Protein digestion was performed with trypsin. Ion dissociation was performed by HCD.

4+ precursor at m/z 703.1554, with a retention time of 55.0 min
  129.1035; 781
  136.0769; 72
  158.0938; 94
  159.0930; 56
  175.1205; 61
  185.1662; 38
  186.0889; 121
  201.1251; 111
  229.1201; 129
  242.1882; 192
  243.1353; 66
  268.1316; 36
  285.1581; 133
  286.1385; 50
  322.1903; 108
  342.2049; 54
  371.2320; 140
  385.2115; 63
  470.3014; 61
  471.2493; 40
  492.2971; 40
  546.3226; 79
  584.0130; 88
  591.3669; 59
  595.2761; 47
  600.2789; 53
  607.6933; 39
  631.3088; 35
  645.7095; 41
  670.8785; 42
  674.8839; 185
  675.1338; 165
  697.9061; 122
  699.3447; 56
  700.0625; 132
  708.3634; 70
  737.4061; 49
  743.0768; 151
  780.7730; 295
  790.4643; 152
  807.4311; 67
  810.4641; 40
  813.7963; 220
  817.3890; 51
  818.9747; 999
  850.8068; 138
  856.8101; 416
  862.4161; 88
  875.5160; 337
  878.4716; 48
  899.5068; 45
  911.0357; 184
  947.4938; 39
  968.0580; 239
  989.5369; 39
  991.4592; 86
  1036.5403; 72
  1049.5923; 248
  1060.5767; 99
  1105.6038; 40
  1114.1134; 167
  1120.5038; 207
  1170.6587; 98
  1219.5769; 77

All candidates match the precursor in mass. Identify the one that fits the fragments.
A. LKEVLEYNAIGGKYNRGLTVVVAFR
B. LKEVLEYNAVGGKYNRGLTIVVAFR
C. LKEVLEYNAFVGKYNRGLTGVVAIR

A
Match counts for b and y ions: 28 for A, 24 for B and 21 for C.

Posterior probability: 99%
Matched peaks: 175.1205 -> y1+, 322.1903 -> y2+, 492.2971 -> y4+, 591.3669 -> y5+, 697.9061 -> y12++, 790.4643 -> y14++, 818.9747 -> y15++, 546.3226 -> y15+++, 875.5160 -> y16++, 584.0130 -> y16+++, 911.0357 -> y17++, 607.6933 -> y17+++, 968.0580 -> y18++, 645.7095 -> y18+++, 1049.5923 -> y19++, 700.0625 -> y19+++, 1114.1134 -> y20++, 743.0768 -> y20+++, 1170.6587 -> y21++, 780.7730 -> y21+++, 813.7963 -> y22+++, 856.8101 -> y23+++, 899.5068 -> y24+++, 674.8839 -> y24++++, 242.1882 -> b2+, 371.2320 -> b3+, 470.3014 -> b4+, 989.5369 -> b8+, 1060.5767 -> b9+, 158.0938 -> y1-NH3+, 810.4641 -> y15-NH3++, 1105.6038 -> y20-NH3++, 186.0889 -> internal NA, 201.1251 -> internal TV, 229.1201 -> internal EV, 243.1353 -> internal LE, 342.2049 -> internal EVL, 471.2493 -> internal EVLE, 136.0769 -> Y immonium, 675.1338 -> y24++++ M+1